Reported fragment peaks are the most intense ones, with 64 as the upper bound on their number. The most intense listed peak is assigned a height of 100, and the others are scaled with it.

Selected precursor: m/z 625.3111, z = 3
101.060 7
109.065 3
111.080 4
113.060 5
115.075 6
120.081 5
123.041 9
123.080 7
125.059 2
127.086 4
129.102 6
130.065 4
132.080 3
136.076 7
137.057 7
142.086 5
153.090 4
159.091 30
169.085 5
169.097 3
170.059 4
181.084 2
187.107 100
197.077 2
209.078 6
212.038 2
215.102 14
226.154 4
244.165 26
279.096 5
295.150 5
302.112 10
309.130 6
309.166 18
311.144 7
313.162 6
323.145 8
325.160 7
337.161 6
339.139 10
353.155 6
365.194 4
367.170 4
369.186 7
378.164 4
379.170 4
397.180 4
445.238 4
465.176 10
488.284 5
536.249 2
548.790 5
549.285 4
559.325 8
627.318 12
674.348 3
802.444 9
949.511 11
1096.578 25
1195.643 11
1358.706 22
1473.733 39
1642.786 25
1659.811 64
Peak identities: a2 at 187.107, y13 at 1659.811, y12 at 1473.733, W immonium at 159.091, y2 at 244.165, y9 at 1096.578, y13-NH3 at 1642.786, y11 at 1358.706, b2 at 215.102, y10 at 1195.643, y8 at 949.511, internal WD at 302.112, internal WDY at 465.176, y7 at 802.444, y5 at 559.325, Y immonium at 136.076, y1-H2O at 129.102, F immonium at 120.081, y9²⁺ at 548.790, internal DY at 279.096, y4 at 488.284, internal DYV at 378.164, y2-H2O at 226.154, y6 at 674.348, internal AP at 169.097
Likeliest peptide: DVWDYVFFKDAPFPK (very high)
Formula: C94H124N18O23
Intensity explained: 68%
Bond coverage: 11 of 14
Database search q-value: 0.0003
Protein match: Leucine--tRNA ligase, cytoplasmic (Lars1, Q8BMJ2)
Location: 635-649
Species: Mus musculus

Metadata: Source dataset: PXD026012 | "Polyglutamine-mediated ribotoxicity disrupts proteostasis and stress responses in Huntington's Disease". The study covers Homo sapiens and Mus musculus. Recorded for this sample: method: HCD, Orbitrap MS/MS peak list (MaxQuant). The peptides result from digestion with trypsin. Fragment m/z values are singly charged equivalents where a charge could be assigned, and as recorded otherwise.